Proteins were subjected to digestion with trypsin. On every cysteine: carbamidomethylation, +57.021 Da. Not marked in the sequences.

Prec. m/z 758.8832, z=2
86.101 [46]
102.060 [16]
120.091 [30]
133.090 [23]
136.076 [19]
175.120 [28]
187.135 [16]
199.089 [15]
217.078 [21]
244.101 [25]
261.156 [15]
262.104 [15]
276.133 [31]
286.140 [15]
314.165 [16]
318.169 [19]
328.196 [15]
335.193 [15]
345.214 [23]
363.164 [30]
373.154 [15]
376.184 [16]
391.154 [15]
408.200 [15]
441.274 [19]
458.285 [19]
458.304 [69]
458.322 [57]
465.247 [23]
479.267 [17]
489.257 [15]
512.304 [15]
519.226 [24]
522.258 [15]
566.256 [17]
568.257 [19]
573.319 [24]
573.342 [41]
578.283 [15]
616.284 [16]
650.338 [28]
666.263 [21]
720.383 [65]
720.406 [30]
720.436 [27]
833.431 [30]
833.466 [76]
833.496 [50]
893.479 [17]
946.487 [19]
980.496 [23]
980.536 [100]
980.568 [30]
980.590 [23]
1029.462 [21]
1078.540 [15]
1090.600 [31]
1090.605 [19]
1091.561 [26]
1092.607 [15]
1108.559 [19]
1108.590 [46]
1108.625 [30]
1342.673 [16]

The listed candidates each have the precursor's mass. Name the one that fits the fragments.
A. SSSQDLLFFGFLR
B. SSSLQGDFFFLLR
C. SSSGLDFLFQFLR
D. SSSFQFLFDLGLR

Option D. b and y ions that find a matching peak: 3 for A, 4 for B, 3 for C and 9 for D.

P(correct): 99%
Explained peaks:
- y1, 175.120
- b3, 262.104
- int. DLG, 286.140
- y3-17, 328.196
- b4-18, 391.154
- y4-17, 441.274
- y4, 458.304
- b5-18, 519.226
- y5, 573.342
- y6, 720.406
- y7, 833.496
- y8, 980.568
- y9-18, 1090.605
- y9, 1108.625
- b12, 1342.673